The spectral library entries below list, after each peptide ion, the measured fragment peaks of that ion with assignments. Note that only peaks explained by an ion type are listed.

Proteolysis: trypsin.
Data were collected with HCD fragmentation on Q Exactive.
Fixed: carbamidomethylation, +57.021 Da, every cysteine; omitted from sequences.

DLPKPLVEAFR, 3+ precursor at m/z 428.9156
102.055	3	immonium E
120.081	8	immonium F
158.092	2	y1-NH3+
175.119	15	y1+
183.149	6	internal LP-CO
201.123	100	a2+
211.144	6	internal LP
226.155	23	internal PK
229.118	10	b2+
305.160	2	y2-NH3+
310.212	2	internal PLV
311.172	4	y5++
352.877	3	y9+++
393.225	14	y3+
416.239	17	y7++
436.293	8	internal LPKP
480.287	5	y8++
504.258	3	y4-H2O+
522.267	25	y4+
528.814	5	y9++
535.361	3	internal PKPLV
621.336	10	y5+
664.402	6	b6+
734.420	4	y6+
813.459	2	y7-H2O+
831.472	65	y7+
Confidence in the match: firm

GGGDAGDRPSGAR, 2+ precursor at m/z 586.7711
112.087	2	immonium R-NH3
115.050	3	b2+
158.093	3	y1-NH3+
172.071	2	b3+
175.119	17	y1+
287.099	6	b4+
322.185	56	y6++
330.140	2	a5+
358.135	3	b5+
435.214	3	y9-NH3++
443.728	100	y9++
487.262	16	y5+
492.233	2	y10-H2O++
529.755	2	y11++
530.182	2	b7+
577.770	20	prec-H2O++
578.265	26	prec-NH3++
626.338	3	y6-NH3+
643.364	3	y6+
686.284	6	b8+
741.368	3	y7-NH3+
798.385	11	y8-NH3+
869.422	4	y9-NH3+
970.430	2	a12+
998.430	6	b12+
Confidence in the match: good